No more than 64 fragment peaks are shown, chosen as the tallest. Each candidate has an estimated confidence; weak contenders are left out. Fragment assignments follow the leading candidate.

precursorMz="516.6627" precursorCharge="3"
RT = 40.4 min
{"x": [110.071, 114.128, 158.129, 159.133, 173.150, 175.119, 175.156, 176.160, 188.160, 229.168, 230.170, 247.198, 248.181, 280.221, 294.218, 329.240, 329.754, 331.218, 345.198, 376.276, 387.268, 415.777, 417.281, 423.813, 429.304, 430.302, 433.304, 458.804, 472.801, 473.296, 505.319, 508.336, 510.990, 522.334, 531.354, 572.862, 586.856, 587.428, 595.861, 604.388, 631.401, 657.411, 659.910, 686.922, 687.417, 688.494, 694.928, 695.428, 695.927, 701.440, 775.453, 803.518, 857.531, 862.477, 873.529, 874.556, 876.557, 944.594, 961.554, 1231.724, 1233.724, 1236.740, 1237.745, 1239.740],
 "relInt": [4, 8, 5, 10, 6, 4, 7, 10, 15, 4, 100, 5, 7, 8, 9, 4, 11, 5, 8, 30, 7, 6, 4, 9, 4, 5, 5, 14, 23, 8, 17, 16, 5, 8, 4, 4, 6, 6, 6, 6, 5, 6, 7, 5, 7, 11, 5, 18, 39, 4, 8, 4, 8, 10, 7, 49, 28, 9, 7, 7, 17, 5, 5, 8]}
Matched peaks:
376.276 y1
505.319 y2
604.388 y3
775.453 y5
862.477 y6
961.554 y7
587.428 b1
294.218 b1++
387.268 b3++
415.777 b4++
944.594 b5
472.801 b5++
522.334 b6++
586.856 b7++
510.990 p-NH3+++
230.170 whole tag
Proposed sequence: (+229.16)-K(+229.16)VSGNVEK(+229.16) - very strong, 99%
PTMs: a TMT 6/10/11-plex tag on the N-terminus, a TMT 6/10/11-plex tag on K1 and a TMT 6/10/11-plex tag on K8; Elemental formula: C60[13C]12H125N14[15N]3O19; Calculated mass: 1546.9651 Da; Explained intensity: 36%; Backbone bonds with an ion: 7 of 7; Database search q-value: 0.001; Protein: Exportin-2 (CSE1L, P55060); Residues: 832-839; Peptide ends: one end was not made by the enzyme; Order not fixed by the main ion series: none

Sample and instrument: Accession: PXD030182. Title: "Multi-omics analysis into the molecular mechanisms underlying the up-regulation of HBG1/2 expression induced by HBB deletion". Sample: Homo sapiens. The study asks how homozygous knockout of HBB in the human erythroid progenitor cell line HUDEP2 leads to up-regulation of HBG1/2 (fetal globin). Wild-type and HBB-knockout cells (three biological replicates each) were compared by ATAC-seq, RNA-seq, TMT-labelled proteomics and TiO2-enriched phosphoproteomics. Proteins were subjected to digestion with trypsin. These are HCD spectra acquired on LTQ Orbitrap.